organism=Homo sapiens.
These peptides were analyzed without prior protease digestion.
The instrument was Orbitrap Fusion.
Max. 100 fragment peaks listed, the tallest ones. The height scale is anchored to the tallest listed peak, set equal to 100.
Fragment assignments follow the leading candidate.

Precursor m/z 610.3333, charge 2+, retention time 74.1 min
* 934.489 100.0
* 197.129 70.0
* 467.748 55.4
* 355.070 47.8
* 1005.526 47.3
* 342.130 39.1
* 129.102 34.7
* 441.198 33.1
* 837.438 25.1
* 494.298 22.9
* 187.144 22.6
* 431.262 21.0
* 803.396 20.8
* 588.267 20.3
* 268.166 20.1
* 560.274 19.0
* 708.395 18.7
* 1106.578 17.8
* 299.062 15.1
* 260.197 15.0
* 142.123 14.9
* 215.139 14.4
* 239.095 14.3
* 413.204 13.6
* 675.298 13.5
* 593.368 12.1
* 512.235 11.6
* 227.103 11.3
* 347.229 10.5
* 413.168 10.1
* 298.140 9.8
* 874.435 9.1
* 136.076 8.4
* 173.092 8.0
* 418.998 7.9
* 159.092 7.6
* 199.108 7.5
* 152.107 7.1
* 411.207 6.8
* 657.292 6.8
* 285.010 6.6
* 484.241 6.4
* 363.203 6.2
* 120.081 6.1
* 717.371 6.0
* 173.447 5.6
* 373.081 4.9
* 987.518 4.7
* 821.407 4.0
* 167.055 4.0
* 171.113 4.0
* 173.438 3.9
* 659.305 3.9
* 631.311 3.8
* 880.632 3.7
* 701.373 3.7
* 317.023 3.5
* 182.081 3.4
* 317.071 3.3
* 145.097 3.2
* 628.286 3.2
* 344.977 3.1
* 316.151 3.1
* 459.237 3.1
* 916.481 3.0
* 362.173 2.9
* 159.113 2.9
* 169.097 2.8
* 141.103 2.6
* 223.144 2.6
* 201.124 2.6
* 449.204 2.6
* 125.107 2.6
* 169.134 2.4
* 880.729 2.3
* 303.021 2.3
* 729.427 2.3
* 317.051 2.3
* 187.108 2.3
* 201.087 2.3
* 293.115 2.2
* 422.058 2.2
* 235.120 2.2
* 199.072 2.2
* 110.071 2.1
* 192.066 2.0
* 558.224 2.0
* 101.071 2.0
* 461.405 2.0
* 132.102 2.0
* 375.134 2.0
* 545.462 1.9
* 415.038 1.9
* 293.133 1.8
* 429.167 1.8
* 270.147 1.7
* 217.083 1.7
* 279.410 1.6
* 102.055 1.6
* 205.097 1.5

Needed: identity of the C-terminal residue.
Residue: leucine or isoleucine (L/I).

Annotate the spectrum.
132.102  y1
260.197  y2
347.229  y3
494.298  y4
593.368  y5
708.395  y6
837.438  y7
934.489  y8
467.748  y8²⁺
1005.526  y9
1106.578  y10
215.139  b2
916.481  y8-H2O
459.237  y8-NH3²⁺
987.518  y9-H2O
197.129  b2-H2O
268.166  b3-H2O
187.144  a2
141.103  AP-CO internal
145.097  TA-CO internal
169.097  AP internal
173.092  TA internal
199.108  PE-CO internal
227.103  PE internal
270.147  TAP internal
298.140  APE internal
342.130  PED internal
362.173  DVF internal
363.203  FSK internal
413.168  APED internal
441.198  PEDV internal
449.204  DVFS internal
588.267  PEDVF internal
675.298  PEDVFS internal
102.055  imm(E)
120.081  imm(F)

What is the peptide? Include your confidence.
* LTAPEDVFSKL, very high, 99%

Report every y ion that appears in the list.
y1, y2, y3, y4, y5, y6, y7, y8, y9 and y10.

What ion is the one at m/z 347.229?
The ion y3 gives the peak at m/z 347.229; it corresponds to the last 3 residues (SKL), charge 1+.

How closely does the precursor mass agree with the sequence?
The calculated m/z equals 610.3321; accordingly, the error equals +2.0 ppm.